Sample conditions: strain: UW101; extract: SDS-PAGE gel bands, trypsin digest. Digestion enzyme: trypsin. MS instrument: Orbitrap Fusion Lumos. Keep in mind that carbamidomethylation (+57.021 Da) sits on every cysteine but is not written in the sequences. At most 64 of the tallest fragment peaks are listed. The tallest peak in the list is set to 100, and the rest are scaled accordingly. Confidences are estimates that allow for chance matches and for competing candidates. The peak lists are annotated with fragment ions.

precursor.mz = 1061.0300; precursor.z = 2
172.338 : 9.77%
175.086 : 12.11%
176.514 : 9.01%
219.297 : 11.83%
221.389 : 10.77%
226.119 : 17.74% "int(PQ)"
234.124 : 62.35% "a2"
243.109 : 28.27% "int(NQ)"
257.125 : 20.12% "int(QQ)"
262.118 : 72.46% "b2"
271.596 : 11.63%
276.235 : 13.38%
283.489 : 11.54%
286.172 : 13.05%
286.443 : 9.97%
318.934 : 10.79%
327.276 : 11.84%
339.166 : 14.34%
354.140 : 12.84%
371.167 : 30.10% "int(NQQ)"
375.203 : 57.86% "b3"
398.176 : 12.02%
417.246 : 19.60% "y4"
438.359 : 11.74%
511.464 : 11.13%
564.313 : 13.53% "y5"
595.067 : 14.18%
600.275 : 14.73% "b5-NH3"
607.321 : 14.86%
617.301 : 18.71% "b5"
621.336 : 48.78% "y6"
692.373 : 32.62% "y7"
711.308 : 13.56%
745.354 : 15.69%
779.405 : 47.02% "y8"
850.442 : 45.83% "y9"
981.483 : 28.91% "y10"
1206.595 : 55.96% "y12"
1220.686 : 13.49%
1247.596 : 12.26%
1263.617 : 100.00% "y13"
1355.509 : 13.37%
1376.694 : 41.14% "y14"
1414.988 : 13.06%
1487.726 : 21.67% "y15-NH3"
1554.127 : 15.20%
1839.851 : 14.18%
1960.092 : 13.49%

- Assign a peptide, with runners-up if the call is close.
  NFINQQLGPQMASAGFGNVK
Confidence in the match: 99%

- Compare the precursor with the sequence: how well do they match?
  We calculate m/z 1061.0309, so the error is -0.9 ppm.

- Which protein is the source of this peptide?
  Candidate beta-glycosidase glycoside hydrolase family 5 (Fjoh_1905, A5FIN0), residues 246 to 265.